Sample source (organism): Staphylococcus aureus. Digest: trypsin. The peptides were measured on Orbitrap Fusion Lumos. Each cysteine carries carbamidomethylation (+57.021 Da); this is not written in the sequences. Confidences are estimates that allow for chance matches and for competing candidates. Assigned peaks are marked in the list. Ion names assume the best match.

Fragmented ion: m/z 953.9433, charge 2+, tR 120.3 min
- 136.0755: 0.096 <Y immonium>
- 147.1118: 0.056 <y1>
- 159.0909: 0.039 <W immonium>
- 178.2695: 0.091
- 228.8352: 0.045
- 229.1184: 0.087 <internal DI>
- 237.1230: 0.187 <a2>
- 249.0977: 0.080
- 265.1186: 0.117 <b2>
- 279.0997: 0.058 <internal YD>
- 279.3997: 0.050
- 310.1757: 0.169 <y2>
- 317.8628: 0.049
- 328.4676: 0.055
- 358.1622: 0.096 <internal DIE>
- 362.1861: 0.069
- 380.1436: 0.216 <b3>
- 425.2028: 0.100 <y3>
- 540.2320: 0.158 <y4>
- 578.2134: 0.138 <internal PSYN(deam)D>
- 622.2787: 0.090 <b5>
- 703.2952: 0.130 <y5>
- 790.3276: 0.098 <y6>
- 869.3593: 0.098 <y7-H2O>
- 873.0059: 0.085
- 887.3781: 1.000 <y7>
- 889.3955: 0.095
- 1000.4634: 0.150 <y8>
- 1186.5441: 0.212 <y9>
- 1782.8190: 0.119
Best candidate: TYDIEVWLPSYN(deam)DYK (50%); TYDLEVWLPSYN(deam)DYK (50%)
Neutral mass: 1905.872 Da